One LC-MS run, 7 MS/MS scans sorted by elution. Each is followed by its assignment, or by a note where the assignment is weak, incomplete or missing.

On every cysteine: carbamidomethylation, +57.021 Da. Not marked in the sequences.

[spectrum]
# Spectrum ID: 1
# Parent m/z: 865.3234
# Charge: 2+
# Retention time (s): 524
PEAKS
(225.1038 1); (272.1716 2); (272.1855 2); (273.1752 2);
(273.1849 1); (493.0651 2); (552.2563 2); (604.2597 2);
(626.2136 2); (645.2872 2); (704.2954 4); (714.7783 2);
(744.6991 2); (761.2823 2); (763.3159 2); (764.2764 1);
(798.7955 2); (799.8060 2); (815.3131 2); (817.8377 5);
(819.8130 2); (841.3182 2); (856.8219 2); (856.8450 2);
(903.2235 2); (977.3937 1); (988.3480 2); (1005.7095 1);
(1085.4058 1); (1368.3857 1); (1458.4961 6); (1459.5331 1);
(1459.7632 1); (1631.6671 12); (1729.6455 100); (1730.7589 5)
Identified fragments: {"272.1716": "y2", "626.2136": "b5", "645.2872": "y5", "704.2954": "y12-H3PO4^2", "856.8219": "parent-NH3^2", "1458.4961": "b12", "1729.6455": "parent"}
Ranking:
#1 HSS[Phospho]PHQSEDEEDPR | likely
#2 HSSPHQS[Phospho]EDEEDPR | unlikely
Too few site-determining ions to place the modification firmly.
Protein's organism: Homo sapiens

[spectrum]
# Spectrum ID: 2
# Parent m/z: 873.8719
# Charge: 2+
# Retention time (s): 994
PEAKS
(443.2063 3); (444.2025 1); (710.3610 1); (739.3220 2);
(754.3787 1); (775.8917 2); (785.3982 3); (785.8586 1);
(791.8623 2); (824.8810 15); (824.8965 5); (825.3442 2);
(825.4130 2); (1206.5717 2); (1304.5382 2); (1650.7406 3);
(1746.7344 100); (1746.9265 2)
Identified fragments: {"443.2063": "b4", "739.3220": "y6", "754.3787": "b7", "824.8810": "parent-H3PO4^2", "1206.5717": "y11-H3PO4", "1304.5382": "y11", "1746.7344": "parent"}
Ranking:
#1 RGNDPLTSS[Phospho]PGRSS[Phospho]R | unlikely
#2 RGNDPLTSS[Phospho]PGRS[Phospho]SR | unlikely
#3 RGNDPLTS[Phospho]SPGRSS[Phospho]R | unlikely
#4 RGNDPLTS[Phospho]SPGRS[Phospho]SR | unlikely
Too few site-determining ions to place the modification firmly.

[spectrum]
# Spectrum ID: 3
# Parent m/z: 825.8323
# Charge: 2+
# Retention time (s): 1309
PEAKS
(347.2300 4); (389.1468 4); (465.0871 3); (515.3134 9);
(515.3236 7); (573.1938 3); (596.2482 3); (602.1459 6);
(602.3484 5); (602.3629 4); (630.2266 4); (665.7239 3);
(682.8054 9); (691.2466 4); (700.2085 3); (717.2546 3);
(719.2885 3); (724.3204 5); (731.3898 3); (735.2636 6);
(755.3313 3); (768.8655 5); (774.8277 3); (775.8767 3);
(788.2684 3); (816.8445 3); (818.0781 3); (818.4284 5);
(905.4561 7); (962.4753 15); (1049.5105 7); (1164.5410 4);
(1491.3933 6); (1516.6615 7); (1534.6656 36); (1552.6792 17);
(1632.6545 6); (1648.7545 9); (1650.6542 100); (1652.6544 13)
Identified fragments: {"347.2300": "y3", "389.1468": "b4-H3PO4", "515.3236": "y5", "602.1459": "b5", "602.3484": "y6", "682.8054": "y14-H3PO4^2", "731.3898": "y7", "735.2636": "b8-H3PO4", "818.4284": "y8", "905.4561": "y9", "962.4753": "y10", "1049.5105": "y11", "1164.5410": "y12", "1650.6542": "parent"}
Ranking:
#1 STS[Phospho]MDSGSSESPASLK | likely
#2 S[Phospho]TSMDSGSSESPASLK | unlikely
#3 ST[Phospho]SMDSGSSESPASLK | unlikely
Too few site-determining ions to place the modification firmly.
Protein's organism: Homo sapiens

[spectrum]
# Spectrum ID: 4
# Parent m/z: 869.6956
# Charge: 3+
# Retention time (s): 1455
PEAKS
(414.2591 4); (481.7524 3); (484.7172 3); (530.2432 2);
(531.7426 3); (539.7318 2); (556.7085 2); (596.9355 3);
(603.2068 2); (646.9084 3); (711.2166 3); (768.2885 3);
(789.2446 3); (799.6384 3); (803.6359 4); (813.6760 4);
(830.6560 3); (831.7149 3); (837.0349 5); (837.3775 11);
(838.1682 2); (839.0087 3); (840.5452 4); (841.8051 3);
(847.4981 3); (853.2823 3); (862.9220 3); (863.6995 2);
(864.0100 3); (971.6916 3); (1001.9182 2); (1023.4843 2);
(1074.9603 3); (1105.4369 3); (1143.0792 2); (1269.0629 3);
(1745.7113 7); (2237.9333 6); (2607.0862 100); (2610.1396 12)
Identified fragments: {"837.0349": "parent-H3PO4^3", "863.6995": "parent-H2O^3", "864.0100": "parent-NH3^3", "1001.9182": "y16^2", "1745.7113": "y14", "2237.9333": "b20-H3PO4", "2607.0862": "parent"}
Ranking:
#1 GGS[Phospho]PIIQEPEEPSEHREESS[Phospho]PR | possible
#2 GGS[Phospho]PIIQEPEEPSEHREES[Phospho]SPR | unlikely
Too few site-determining ions to place the modification firmly.

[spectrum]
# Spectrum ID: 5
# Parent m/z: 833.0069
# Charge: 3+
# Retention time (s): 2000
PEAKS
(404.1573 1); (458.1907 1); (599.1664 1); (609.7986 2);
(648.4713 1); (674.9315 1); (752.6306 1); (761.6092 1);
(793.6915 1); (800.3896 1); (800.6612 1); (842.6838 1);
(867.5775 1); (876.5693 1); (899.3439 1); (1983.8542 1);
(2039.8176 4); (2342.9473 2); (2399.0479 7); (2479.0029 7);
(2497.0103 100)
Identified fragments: {"458.1907": "b5", "2039.8176": "y18", "2342.9473": "y21", "2497.0103": "parent"}
Ranking:
#1 GPSSEGPEEEDGEGFSFKYS[Phospho]PGK | unlikely
#2 GPSSEGPEEEDGEGFSFKY[Phospho]SPGK | unlikely
#3 GPSSEGPEEEDGEGFS[Phospho]FKYSPGK | unlikely
Too few site-determining ions to place the modification firmly.

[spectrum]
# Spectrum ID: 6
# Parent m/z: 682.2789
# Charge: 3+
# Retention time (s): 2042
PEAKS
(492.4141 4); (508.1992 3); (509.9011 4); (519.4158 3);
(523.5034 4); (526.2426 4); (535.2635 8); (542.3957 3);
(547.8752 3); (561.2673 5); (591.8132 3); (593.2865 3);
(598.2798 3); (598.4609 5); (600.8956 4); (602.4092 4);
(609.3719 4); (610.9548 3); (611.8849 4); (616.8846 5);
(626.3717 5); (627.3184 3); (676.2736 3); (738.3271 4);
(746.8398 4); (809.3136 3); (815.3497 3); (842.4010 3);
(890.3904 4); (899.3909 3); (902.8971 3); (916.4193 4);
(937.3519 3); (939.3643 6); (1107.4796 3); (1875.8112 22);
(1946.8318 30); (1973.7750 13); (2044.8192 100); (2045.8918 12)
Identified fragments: {"535.2635": "y8^2", "676.2736": "parent-H2O^3", "738.3271": "y12-H3PO4^2", "809.3136": "b8", "1875.8112": "y16-H3PO4", "1973.7750": "y16", "2044.8192": "parent"}
Ranking:
#1 APSDTGS[Phospho]LS[Phospho]PPWDQDRR | likely
#2 APS[Phospho]DTGSLS[Phospho]PPWDQDRR | unlikely
Too few site-determining ions to place the modification firmly.
Protein's organism: Homo sapiens

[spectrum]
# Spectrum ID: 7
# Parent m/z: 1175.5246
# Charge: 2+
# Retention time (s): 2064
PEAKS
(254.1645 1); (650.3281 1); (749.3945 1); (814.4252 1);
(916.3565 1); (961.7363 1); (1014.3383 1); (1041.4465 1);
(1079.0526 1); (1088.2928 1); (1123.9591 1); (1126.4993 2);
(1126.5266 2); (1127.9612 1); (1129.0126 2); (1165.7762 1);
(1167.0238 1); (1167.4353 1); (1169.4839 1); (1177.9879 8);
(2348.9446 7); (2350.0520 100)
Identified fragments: {"254.1645": "b2", "650.3281": "b6", "749.3945": "b7", "1126.5266": "parent-H3PO4^2", "1167.0238": "parent-NH3^2", "2350.0520": "parent"}
Ranking:
#1 RPPSPDVIVLS[Phospho]DNEQPSS[Phospho]PR | unlikely
#2 RPPSPDVIVLSDNEQPS[Phospho]S[Phospho]PR | unlikely
#3 RPPSPDVIVLS[Phospho]DNEQPS[Phospho]SPR | unlikely
Too few site-determining ions to place the modification firmly.

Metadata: Sample origin: Homo sapiens. Experimental condition: strain: HEK293T; material: cell lysate; extract: TiO2 phosphopeptide enrichment; genotype: GFP only (control). The proteins underwent trypsin digestion.